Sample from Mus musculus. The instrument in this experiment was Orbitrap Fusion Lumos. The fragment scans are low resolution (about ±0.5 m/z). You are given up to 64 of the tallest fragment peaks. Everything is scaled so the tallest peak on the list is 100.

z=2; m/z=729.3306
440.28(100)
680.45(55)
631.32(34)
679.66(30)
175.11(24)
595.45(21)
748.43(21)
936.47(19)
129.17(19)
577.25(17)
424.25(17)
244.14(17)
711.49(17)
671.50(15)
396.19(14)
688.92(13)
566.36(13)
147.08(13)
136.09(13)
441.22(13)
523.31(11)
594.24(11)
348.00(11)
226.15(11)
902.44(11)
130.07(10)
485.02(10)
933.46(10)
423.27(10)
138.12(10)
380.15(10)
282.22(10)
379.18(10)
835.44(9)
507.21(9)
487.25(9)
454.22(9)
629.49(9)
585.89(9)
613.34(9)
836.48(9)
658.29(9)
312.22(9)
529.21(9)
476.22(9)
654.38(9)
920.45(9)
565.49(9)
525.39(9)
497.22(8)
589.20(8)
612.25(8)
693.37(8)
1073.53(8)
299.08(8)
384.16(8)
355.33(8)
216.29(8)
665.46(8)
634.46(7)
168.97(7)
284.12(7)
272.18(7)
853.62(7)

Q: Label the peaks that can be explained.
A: 175.11 (y_1+ +R), 440.28 (y_4+ +PPA), 933.46 (y_8+), 665.46 (y_12++), 129.17 (b_2+ +GA), 216.29 (b_3+ +S), 424.25 (b_5+ +AH), 525.39 (b_6+ +T), 612.25 (b_7+ +S), 355.33 (b_8++ +P), 423.27 (y_4-NH3+), 523.31 (y_5-H3PO4+), 748.43 (y_7-H3PO4+), 835.44 (y_8-H3PO4+), 936.47 (y_9-H3PO4+), 1073.53 (y_10-H3PO4+), 507.21 (b_6-H2O+), 594.24 (b_7-H2O+), 920.45 (b_10-H3PO4+), 396.19 (a_5+), 497.22 (a_6+), 680.45 (p-H3PO4++), 441.22 (y_4+ iso1)

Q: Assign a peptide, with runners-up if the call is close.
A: GASAHTSPQT[Phospho]PPAR - 0.90 / GASAHTS[Phospho]PQTPPAR - 0.05
The doubt is over which residue is modified.

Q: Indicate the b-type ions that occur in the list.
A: b2, b3, b5, b6, b7 and b8.